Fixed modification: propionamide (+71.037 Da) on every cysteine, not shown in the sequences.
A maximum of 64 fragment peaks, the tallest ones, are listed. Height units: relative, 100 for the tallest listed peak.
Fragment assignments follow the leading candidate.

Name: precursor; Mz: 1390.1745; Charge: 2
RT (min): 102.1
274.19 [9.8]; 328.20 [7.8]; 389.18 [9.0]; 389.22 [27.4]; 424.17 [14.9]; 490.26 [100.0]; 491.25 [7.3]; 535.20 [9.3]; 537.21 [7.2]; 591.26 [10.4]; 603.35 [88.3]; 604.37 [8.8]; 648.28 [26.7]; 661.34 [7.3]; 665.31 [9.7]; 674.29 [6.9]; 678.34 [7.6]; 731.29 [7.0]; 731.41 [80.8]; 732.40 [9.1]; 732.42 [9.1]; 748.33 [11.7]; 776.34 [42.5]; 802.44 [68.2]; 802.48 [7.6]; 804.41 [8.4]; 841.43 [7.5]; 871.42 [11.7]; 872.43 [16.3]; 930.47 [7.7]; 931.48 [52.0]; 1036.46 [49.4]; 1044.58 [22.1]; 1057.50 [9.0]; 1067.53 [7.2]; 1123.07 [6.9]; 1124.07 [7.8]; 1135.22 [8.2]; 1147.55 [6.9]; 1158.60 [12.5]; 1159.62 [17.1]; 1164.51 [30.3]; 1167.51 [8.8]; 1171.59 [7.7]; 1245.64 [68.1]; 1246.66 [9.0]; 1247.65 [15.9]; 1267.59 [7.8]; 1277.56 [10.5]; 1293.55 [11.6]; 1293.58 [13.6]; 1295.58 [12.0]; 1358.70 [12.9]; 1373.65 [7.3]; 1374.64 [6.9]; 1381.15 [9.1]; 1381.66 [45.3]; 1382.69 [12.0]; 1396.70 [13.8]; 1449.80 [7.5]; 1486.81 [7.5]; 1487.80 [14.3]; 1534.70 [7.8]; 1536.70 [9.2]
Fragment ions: 274.19 is y2 +VR, 389.22 is y3 +D, 490.26 is y4 +T, 603.35 is y5 +I, 731.41 is y6 +Q, 802.44 is y7 +A, 931.48 is y8 +E, 1044.58 is y9 +L, 1158.60 is y10 +N, 1245.64 is y11 +S, 1358.70 is y12 +I, 1486.81 is y13 +Q, 872.43 is y15++ +QE, 1036.46 is b8, 1164.51 is b9 +Q, 1293.55 is b10 +E, 1534.70 is b12 +QI, 1381.15 is parent-H2O++, 1381.66 is parent-NH3++
Match: [+27.9949]-YCGQLQMIQEQISNLEAQITDVR [toss-up, 55%]
Precursor neutral mass: 2778.334 Da

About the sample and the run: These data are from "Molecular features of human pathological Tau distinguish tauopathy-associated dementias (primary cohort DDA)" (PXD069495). The sample was sourced from Homo sapiens. Conditions of this sample: material: cerebral cortex; clinical group: chronic traumatic encephalopathy; extract: sarkosyl-insoluble fraction. The proteins had been digested by trypsin. Data acquired on timsTOF Pro.